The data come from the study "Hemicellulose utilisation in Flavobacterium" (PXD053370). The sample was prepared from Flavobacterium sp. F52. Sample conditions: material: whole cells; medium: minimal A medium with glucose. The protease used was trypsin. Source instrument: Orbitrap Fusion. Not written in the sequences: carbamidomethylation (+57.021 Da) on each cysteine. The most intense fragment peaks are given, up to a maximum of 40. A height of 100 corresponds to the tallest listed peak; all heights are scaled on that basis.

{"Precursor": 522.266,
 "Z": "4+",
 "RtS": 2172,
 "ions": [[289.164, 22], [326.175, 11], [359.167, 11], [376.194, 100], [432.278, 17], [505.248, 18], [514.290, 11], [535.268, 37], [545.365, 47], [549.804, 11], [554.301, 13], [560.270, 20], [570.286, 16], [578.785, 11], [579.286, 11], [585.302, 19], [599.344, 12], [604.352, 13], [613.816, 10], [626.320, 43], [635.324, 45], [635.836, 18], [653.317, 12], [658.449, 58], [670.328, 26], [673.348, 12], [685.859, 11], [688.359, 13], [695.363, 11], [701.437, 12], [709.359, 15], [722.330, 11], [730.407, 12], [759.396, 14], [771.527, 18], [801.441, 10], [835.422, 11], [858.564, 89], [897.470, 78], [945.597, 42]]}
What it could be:
#1 IAETEKYPHVTFFFSGGR [strong, 90%]
Mods: none; Elemental formula: C98H140N24O27; Monoisotopic mass: 2085.0320 Da; Intensity explained: 32%; Bonds covered: 6 of 17; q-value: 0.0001; Neutral mass: 2085.035 Da; Order not fixed by the main ion series: I1-Y7, P8-H9, V10-T11, G16-R18
Marked peaks: {"y3": 289.164, "y4-NH3": 359.167, "y4": 376.194, "y5-H2O": 505.248, "b9++": 535.268, "y11++": 626.320, "b11++": 635.324, "y6": 670.328, "b7": 835.422}